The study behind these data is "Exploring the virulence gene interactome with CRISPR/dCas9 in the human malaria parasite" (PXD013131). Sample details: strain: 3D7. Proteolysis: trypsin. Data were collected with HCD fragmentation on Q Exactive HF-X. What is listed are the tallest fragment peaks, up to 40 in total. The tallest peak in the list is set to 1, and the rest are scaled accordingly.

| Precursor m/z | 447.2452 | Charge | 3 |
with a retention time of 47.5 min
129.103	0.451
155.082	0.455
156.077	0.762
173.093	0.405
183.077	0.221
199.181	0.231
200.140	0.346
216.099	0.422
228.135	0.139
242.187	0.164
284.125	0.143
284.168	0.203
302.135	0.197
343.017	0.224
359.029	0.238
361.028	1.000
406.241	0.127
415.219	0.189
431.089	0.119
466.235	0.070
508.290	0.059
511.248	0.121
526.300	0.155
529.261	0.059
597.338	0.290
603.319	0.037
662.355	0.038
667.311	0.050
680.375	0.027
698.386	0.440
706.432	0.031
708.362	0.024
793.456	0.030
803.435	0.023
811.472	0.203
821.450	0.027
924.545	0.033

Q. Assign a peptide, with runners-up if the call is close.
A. EATNILTAELKH
Confidence in the match: 0.99

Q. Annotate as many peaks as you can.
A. 156.077 y1 | 284.168 y2 | 526.300 y4 | 597.338 y5 | 698.386 y6 | 811.472 y7 | 406.241 y7^2+ | 924.545 y8 | 302.135 b3 | 529.261 b5 | 508.290 y4-H2O | 680.375 y6-H2O | 793.456 y7-H2O | 183.077 b2-H2O | 284.125 b3-H2O | 511.248 b5-H2O | 173.093 a2 | 200.140 internal NI-CO | 216.099 internal TN | 228.135 internal NI | 242.187 internal LK | 415.219 internal LTAE